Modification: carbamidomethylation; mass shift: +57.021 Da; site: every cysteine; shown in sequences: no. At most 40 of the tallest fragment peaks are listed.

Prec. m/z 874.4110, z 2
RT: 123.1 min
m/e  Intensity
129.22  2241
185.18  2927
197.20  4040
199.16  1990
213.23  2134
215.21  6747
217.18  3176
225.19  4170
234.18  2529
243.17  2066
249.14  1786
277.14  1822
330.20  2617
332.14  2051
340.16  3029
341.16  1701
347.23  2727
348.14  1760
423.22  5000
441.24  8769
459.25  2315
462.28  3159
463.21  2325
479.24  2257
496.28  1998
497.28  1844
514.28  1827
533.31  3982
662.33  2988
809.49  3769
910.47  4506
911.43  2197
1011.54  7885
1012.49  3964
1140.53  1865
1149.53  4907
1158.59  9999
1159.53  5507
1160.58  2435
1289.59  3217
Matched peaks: 1158.59 y10 | 441.24 b4-H2O | 1011.54 y9 | 215.21 a2 | 1159.53 y10 iso1 | 910.47 y8 | 225.19 b2-H2O | 533.31 y5 | 1012.49 y9 iso1 | 809.49 y7 | 1289.59 y11 | 217.18 y2-NH3 | 462.28 y4 | 340.16 b3-H2O | 662.33 y6 | 347.23 y3 | 330.20 a3 or y3-NH3 | 234.18 y2 | 459.25 b4 | 129.22 y1-H2O | 911.43 y8 iso1 | 243.17 b2 | 1140.53 y10-H2O
Peptide call: ELDTMFTTFEADLSK, probability 99%
PTMs: none
Elemental formula: C77H118N16O28S
Precursor mass error: +3.0 ppm
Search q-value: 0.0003
Observed mass: 1746.807 Da
Order not fixed by the main ion series: E1-L2, D3-T4, S14-K15

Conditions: This sample is of Solanum lycopersicum origin. Proteins were proteolysed with trypsin. Run on Orbitrap Exploris 480. Low-resolution MS/MS; allow 0.5 m/z on fragment masses.